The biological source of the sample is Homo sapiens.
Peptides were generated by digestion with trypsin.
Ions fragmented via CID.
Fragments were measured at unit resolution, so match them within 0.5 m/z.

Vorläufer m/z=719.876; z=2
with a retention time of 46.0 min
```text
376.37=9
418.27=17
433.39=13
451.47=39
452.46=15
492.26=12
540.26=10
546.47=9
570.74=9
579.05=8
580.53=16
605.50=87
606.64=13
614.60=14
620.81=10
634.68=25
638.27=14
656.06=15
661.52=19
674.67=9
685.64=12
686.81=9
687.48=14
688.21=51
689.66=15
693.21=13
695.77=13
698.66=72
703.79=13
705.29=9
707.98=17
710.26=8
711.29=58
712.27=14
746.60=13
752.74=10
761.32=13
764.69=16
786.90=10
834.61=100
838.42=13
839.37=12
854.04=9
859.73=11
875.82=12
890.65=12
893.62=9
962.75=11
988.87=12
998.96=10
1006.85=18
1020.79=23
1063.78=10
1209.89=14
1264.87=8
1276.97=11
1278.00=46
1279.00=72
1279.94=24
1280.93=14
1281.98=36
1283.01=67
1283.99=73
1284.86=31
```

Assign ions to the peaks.
605.50 [y4] | 962.75 [y7 +NQD] | 1063.78 [y8 +T] | 376.37 [b1 +(tmtpro)-A] | 834.61 [b5] | 1020.79 [b6 +W] | 1264.87 [b8 +ML] | 711.29 [p-H2O²⁺] | 606.64 [y4 isotope]

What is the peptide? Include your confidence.
(tmtpro)-ATNQDWMLR
Probability: 90%
Other candidates: none found

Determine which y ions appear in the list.
y4, y7 and y8.

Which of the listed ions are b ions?
b1, b5, b6 and b8.

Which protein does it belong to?
Midasin (MDN1, Q9NU22), residues 2527 to 2535.

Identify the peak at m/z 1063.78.
That peak, m/z 1063.78, is y8: the last 8 residues (TNQDWMLR), charge 1+.